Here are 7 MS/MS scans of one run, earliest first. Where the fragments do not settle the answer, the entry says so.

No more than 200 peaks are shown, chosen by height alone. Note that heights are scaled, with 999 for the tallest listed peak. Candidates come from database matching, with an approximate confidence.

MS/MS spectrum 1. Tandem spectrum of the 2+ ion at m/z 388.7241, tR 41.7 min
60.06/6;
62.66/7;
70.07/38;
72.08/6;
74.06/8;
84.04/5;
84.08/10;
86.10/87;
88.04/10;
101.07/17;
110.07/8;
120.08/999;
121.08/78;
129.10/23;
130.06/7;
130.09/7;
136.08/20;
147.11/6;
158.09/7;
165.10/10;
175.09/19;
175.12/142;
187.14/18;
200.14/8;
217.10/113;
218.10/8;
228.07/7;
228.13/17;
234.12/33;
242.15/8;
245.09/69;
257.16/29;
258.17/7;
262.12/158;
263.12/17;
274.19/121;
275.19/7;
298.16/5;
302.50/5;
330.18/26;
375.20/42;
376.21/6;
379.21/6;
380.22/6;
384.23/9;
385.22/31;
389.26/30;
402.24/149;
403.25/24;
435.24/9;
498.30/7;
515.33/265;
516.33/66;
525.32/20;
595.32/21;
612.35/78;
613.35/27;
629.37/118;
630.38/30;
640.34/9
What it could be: unknown

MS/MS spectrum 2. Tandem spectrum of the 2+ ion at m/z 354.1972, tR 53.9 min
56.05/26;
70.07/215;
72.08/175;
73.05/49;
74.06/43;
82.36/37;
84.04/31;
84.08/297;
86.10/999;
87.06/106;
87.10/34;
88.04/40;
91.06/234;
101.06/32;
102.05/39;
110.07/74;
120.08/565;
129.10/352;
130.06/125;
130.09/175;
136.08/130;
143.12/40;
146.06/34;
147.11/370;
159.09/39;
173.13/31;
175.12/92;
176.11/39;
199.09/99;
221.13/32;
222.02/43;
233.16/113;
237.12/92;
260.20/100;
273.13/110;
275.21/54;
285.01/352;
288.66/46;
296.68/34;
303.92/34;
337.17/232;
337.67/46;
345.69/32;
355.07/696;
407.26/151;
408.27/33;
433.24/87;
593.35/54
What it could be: unknown

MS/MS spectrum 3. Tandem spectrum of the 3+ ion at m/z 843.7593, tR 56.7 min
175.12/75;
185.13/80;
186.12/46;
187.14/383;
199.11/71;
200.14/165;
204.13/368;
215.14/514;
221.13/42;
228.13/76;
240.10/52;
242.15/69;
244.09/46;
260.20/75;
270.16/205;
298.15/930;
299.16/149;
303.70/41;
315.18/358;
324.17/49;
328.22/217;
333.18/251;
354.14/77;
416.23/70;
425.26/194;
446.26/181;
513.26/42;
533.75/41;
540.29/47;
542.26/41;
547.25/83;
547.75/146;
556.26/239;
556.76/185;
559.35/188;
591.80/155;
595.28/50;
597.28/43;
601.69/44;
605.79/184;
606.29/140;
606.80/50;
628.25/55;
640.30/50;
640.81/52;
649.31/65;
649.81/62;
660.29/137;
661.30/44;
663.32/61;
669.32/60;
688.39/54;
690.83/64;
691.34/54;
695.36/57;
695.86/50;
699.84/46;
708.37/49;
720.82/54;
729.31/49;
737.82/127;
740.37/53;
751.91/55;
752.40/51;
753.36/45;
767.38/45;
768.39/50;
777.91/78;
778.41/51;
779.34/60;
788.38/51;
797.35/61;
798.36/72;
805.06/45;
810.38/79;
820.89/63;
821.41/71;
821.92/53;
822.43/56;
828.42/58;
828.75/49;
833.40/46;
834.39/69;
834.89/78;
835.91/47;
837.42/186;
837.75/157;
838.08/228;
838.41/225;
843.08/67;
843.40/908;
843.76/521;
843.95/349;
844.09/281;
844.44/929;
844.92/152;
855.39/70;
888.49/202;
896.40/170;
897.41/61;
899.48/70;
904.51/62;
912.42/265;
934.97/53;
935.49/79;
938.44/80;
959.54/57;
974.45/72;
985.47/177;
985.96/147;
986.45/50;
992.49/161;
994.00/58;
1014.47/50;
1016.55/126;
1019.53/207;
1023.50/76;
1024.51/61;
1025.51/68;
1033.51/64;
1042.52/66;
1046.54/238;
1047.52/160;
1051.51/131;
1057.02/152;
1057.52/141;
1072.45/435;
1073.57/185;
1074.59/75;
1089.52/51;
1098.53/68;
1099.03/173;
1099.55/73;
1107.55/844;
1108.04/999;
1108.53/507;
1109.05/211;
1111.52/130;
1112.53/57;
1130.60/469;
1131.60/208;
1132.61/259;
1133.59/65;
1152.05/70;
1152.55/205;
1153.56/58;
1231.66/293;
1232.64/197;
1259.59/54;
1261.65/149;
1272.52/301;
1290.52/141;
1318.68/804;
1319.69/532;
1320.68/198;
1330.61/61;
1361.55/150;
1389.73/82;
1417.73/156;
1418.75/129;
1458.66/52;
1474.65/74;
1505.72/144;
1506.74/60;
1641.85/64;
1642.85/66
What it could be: unidentified
A peptide near this m/z would explain some peaks: WKTEDQVSHVSTGGGASLELLEGK/3 at m/z 843.43, with y2 204.13, b2 315.18, y3 333.18, y4 446.26, y5 559.35, y6 688.39, y9 959.54, b9 1111.52, y12 1130.60, y13 1231.66, y14 1318.68, y17 1641.85

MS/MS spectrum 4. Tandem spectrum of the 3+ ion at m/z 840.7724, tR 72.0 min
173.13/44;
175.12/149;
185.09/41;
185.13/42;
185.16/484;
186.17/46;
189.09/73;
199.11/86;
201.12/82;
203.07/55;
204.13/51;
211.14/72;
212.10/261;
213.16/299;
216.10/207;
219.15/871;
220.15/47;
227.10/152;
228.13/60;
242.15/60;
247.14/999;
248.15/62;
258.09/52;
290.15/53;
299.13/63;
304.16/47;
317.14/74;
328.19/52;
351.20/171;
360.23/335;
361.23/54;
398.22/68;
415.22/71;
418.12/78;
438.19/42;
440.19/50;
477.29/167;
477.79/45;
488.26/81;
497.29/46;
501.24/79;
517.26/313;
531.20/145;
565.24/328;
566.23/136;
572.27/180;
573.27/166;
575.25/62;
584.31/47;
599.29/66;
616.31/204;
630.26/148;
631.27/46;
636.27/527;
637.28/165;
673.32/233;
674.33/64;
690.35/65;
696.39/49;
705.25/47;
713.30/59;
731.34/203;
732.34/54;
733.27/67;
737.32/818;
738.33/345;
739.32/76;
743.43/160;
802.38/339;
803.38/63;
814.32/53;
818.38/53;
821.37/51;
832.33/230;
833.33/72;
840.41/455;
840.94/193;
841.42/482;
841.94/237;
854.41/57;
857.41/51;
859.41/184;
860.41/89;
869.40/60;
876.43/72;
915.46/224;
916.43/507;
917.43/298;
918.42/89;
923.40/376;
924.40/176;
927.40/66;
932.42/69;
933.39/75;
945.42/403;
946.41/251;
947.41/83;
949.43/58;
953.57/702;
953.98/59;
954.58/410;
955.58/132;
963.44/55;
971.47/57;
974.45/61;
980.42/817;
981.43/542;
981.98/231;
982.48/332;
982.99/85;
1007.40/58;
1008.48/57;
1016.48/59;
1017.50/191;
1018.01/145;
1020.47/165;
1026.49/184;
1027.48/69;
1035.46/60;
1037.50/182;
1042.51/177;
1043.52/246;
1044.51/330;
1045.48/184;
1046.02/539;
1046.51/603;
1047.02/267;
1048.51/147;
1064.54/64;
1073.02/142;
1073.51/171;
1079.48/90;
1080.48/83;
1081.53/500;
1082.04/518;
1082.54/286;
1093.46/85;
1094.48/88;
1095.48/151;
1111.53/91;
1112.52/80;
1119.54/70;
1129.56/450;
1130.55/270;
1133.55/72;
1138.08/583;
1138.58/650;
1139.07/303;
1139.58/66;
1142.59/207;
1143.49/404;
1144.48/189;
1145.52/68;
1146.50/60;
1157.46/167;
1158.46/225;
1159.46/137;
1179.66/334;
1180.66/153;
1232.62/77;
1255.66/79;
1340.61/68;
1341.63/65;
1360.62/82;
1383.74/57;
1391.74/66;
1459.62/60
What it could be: unassigned
A peptide near this m/z would explain some peaks: FVLAGAGGVDHNQLVQLADQHFGK/3 at m/z 841.10, with y2 204.13, b2 247.14, y3 351.20, b3 360.23, y4 488.26, y10 1142.59, y12 1383.74

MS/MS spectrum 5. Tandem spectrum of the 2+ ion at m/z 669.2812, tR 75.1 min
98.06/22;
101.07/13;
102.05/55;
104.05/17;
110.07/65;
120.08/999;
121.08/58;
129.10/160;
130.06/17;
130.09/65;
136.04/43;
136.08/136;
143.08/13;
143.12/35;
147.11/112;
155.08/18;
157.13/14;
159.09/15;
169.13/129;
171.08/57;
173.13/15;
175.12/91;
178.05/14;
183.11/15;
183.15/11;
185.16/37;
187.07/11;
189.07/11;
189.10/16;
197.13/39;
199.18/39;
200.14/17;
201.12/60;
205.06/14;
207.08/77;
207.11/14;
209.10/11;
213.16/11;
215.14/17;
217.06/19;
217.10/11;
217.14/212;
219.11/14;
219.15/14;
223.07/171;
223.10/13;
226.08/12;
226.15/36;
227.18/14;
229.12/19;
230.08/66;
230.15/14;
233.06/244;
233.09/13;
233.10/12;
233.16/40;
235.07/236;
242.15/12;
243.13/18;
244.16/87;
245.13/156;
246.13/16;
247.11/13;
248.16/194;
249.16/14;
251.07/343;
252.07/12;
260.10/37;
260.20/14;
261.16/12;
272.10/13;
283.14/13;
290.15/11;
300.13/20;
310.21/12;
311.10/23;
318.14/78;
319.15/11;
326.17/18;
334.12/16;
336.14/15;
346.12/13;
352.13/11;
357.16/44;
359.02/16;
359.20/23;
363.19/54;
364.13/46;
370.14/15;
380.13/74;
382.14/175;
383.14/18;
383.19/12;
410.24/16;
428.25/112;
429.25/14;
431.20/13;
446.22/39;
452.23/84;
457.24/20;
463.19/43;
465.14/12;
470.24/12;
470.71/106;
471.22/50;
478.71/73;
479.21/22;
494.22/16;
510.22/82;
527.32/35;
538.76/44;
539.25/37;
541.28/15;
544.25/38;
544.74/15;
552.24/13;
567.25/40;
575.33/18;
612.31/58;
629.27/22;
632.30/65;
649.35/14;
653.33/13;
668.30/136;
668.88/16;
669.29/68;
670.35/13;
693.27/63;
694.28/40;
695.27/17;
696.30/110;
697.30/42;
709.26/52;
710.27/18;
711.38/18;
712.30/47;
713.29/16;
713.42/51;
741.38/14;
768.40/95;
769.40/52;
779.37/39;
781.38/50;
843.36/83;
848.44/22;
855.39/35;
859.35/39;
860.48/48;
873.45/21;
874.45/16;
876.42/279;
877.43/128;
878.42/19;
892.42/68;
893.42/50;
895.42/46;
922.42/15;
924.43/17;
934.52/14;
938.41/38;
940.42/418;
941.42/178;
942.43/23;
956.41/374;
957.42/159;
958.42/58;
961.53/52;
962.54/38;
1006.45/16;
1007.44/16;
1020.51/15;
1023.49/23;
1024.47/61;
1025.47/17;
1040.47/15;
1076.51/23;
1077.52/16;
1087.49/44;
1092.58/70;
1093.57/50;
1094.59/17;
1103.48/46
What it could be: no reliable match

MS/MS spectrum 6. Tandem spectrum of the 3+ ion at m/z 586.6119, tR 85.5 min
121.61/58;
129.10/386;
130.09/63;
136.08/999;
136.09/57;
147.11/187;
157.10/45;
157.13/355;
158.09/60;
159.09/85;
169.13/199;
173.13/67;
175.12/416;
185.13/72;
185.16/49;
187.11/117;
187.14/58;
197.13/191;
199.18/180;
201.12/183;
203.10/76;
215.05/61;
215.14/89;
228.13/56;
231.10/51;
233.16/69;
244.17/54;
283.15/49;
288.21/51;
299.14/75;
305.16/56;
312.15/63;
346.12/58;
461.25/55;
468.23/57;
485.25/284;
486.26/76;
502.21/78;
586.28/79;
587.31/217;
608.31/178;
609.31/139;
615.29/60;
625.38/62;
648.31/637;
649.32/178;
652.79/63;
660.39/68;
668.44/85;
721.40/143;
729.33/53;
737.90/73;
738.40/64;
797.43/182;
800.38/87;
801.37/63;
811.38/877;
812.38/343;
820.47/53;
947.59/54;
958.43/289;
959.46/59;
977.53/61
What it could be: unknown

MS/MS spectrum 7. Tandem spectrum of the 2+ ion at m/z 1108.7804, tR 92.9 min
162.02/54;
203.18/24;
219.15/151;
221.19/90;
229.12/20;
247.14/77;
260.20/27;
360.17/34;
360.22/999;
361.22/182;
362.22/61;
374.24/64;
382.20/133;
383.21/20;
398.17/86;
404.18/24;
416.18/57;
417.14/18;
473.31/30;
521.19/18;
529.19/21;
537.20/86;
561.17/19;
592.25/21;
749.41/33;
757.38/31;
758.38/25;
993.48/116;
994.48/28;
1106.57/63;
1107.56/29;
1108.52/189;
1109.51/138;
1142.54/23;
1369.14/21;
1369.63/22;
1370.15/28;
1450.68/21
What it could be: unassigned

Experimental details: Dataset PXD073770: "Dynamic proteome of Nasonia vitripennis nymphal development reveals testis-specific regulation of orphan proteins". Derived from Nasonia vitripennis. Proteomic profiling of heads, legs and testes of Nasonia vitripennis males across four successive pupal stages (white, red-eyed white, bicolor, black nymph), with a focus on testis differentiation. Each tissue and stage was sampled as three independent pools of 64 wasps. The protease used was trypsin. For these measurements the instrument was Q Exactive HF.